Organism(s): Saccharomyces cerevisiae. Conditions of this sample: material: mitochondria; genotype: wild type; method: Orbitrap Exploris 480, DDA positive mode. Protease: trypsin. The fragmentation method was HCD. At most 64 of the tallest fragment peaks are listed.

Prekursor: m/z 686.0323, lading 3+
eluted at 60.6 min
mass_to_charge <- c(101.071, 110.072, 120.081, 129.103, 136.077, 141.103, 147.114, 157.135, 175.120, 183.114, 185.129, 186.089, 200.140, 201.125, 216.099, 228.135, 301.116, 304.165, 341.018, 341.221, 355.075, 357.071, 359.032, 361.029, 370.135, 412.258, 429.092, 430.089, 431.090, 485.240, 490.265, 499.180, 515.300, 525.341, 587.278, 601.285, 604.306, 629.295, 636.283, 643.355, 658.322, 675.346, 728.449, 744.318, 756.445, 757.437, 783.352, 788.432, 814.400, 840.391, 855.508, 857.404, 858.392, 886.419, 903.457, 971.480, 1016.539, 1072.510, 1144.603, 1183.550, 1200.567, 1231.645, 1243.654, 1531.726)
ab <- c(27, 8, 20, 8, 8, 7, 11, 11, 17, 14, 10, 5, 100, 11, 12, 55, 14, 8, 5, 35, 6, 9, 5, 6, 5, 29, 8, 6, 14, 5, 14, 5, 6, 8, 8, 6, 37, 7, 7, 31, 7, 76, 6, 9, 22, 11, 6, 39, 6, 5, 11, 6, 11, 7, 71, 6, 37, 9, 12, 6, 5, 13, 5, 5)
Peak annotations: 175.120 [y1 +R] | 304.165 [y2 +E] | 490.265 [y4 +SV] | 604.306 [y5 +N] | 675.346 [y6 +A] | 788.432 [y7 +I] | 903.457 [y8 +D] | 1016.539 [y9 +L] | 1144.603 [y10 +Q] | 1231.645 [y11 +S] | 228.135 [b2 +NI] | 341.221 [b3 +L] | 412.258 [b4 +A] | 525.341 [b5 +I] | 587.278 [y5-NH3] | 658.322 [y6-NH3] | 814.400 [y15-NH3²⁺] | 200.140 [a2] | 157.135 [int(LA-CO)] | 185.129 [int(LA)] | 186.089 [int(GQ)] | 216.099 [int(QS)] | 301.116 [int(N(+0.98)GQ)] | 101.071 [Imm-Q]
Leading candidate: NILAIN(+0.98)GQSQLDIANSVER - highly likely
Elemental formula: C86H146N26O32
Share of listed intensity explained: 65%
Bond coverage: 14 of 18
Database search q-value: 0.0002
Neutral mass: 2055.075 Da
Residues whose order the peaks leave open: N1-I2, N6-Q8, S16-V17